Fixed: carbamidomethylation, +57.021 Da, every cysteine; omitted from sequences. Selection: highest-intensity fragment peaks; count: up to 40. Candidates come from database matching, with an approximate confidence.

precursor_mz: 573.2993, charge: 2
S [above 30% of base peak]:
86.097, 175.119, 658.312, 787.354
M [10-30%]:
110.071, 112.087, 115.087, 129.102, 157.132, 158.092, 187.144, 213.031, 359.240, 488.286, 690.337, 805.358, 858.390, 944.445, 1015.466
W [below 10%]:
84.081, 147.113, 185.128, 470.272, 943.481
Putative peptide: LARDSDEALR
Confidence: 99%
Chemical formula: C46H80N16O18
Error: +0.3 ppm
Share of listed intensity explained: 79%
Cleavages seen: 7 of 9
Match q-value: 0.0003
Residues whose order the peaks leave open: L1-A2, S5-D6
What each peak is: 86.10 Imm-L/I; 175.12 y1; 658.31 b6; 787.35 b7; 805.36 y7; 858.39 b8; 359.24 y3; 1015.47 y9-NH3; 488.29 y4; 112.09 Imm-R-NH3; 157.13 a2; 944.45 y8-NH3; 158.09 y1-NH3; 690.34 y6; 185.13 b2; 470.27 y4-H2O

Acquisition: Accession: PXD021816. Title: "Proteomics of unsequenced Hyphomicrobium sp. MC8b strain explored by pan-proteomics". Source organism: Hyphomicrobium sp. MC8b. Experimental condition: strain: MC8b; material: cells; medium: mineral minimal medium; time: exponential phase; genome: PRJEB40967. Digestion of the proteins employed trypsin. Acquisition instrument: Q Exactive HF.